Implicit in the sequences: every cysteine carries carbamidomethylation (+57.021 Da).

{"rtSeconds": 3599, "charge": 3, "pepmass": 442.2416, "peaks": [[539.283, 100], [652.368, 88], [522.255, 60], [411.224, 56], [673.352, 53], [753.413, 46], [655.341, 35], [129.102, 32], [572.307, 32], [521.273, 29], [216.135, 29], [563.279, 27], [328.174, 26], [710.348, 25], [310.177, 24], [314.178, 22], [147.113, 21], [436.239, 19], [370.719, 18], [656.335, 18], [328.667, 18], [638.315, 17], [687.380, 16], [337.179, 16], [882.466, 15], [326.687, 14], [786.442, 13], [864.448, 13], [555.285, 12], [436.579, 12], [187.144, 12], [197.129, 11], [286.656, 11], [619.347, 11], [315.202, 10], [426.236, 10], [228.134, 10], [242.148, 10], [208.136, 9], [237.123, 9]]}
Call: SKVQETLQTYK (near certain)
Modified residues: none; Calculated mass: 1323.7034 Da; Error: -0.3 ppm; Backbone bonds with an ion: 10 of 10; Source protein: ATP synthase subunit beta, mitochondrial (ATP2, P00830); Position in protein: 405-415; Taxon: Saccharomyces cerevisiae; Neutral mass: 1323.703 Da
Fragment matches: 539.283 [y4], 652.368 [y5], 522.255 [y4-NH3], 411.224 [y3], 673.352 [b6], 753.413 [y6], 655.341 [b6-H2O], 129.102 [y1-H2O], 572.307 [b5], 521.273 [y4-H2O], 216.135 [b2], 328.174 [b6-H2O++], 310.177 [y2], 147.113 [y1], 436.239 [p-H2O+++], 328.667 [b6-NH3++], 337.179 [b6++], 882.466 [y7], 326.687 [y5++], 786.442 [b7], 864.448 [y7-H2O], 286.656 [b5++], 619.347 [y10++], 315.202 [b3], 426.236 [b4-NH3], 228.134 [internal VQ], 242.148 [internal LQ]

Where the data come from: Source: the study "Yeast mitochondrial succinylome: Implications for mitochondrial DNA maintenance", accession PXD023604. The biological material was derived from Saccharomyces cerevisiae. Sample details: material: mitochondria (mitoplasts); genotype: wild type; extract: anti-succinyllysine enrichment. The peptides come from proteins digested with trypsin. Mass spectrometer LTQ Orbitrap Elite, fragmentation HCD.